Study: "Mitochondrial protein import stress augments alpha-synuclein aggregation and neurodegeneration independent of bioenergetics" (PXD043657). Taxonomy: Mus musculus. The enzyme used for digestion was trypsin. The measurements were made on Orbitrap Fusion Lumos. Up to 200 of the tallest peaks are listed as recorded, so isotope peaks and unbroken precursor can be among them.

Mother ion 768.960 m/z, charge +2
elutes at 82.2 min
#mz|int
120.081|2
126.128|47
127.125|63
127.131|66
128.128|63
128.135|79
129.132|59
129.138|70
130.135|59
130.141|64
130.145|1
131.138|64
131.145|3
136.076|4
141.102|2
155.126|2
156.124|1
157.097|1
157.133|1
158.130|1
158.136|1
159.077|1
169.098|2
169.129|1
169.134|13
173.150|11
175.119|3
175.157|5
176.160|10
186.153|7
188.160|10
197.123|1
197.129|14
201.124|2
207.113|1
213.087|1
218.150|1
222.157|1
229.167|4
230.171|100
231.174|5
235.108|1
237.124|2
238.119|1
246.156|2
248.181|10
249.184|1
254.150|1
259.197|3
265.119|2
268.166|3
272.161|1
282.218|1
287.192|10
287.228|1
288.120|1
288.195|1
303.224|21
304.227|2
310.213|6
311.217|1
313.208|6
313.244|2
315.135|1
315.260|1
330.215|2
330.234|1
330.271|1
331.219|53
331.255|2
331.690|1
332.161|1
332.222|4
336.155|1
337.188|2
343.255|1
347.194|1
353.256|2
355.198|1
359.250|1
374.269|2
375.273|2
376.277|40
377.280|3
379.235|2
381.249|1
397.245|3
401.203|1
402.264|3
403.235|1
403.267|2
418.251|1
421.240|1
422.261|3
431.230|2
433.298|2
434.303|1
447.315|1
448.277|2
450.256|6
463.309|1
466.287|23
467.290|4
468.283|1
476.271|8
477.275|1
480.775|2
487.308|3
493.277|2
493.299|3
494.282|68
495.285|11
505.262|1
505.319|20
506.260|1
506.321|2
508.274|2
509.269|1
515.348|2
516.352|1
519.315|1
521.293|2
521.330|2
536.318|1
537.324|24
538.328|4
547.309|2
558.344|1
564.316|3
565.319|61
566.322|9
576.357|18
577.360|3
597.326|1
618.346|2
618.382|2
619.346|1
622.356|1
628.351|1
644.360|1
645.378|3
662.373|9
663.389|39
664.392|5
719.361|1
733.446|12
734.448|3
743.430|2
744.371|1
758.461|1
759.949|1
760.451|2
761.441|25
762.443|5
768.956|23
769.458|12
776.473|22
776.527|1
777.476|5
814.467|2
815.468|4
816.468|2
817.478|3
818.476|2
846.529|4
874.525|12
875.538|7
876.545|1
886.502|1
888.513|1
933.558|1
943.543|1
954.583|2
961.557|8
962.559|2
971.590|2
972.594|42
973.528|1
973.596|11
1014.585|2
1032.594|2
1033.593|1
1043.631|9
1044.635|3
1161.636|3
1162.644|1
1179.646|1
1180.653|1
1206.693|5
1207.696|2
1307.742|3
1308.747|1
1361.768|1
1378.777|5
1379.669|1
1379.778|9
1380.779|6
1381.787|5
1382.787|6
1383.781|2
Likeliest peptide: (+229.16)-TYAPVISAEK(+229.16) - near certain
Mods: a TMT 6/10/11-plex tag on the N-terminus and a TMT 6/10/11-plex tag on K10
Formula: C65[13C]8H119N13[15N]2O20
Backbone bonds with an ion: 9 of 9
Peptide ends: one end was not made by the enzyme
Ion assignments: 126.128 (reporter), 127.125 (reporter), 127.131 (reporter), 128.128 (reporter), 128.135 (reporter), 129.132 (reporter), 129.138 (reporter), 130.135 (reporter), 130.141 (reporter), 130.145 (reporter), 131.138 (reporter), 131.145 (reporter), 136.076 (imm Y), 141.102 (internal AP-CO), 159.077 (internal SA), 169.098 (internal AP), 169.134 (internal PV-CO), 197.129 (internal PV), 201.124 (internal IS), 207.113 (internal YA-CO), 230.171 (tag ion), 231.174 (tag ion isotope), 235.108 (internal YA), 254.150 (internal ISA-H2O), 268.166 (internal APV), 272.161 (internal ISA), 288.120 (internal SAE), 303.224 (a1), 304.227 (a1 isotope), 310.213 (internal PVI), 311.217 (internal PVI isotope), 331.219 (b1), 332.161 (internal YAP), 359.250 (y1-NH3), 376.277 (y1), 377.280 (y1 isotope), 381.249 (internal APVI), 397.245 (internal PVIS), 401.203 (internal ISAE), 431.230 (internal YAPV), 466.287 (a2), 467.290 (a2 isotope), 468.283 (internal PVISA), 476.271 (b2-H2O), 477.275 (b2-H2O isotope), 487.308 (y2-H2O), 494.282 (b2), 495.285 (b2 isotope), 505.319 (y2), 506.321 (y2 isotope), 537.324 (a3), 538.328 (a3 isotope), 547.309 (b3-H2O), 558.344 (y3-H2O), 565.319 (b3), 566.322 (b3 isotope), 576.357 (y3), 577.360 (y3 isotope), 597.326 (internal PVISAE), 644.360 (b4-H2O), 645.378 (y4-H2O), 662.373 (b4), 663.389 (y4), 664.392 (y4 isotope), 733.446 (a5), 734.448 (a5 isotope), 743.430 (b5-H2O), 758.461 (y5-H2O), 759.949 (parent-H2O^2+), 760.451 (parent-NH3^2+), 761.441 (b5), 762.443 (b5 isotope), 768.956 (parent^2+), 769.458 (parent^2+ isotope), 776.473 (y5), 777.476 (y5 isotope), 846.529 (a6), 874.525 (b6), 933.558 (a7), 943.543 (b7-H2O), 954.583 (y7-H2O), 961.557 (b7), 962.559 (b7 isotope), 972.594 (y7), 973.596 (y7 isotope), 1014.585 (b8-H2O), 1032.594 (b8), 1033.593 (b8 isotope), 1043.631 (y8), 1044.635 (y8 isotope), 1161.636 (b9), 1162.644 (b9 isotope), 1206.693 (y9), 1207.696 (y9 isotope)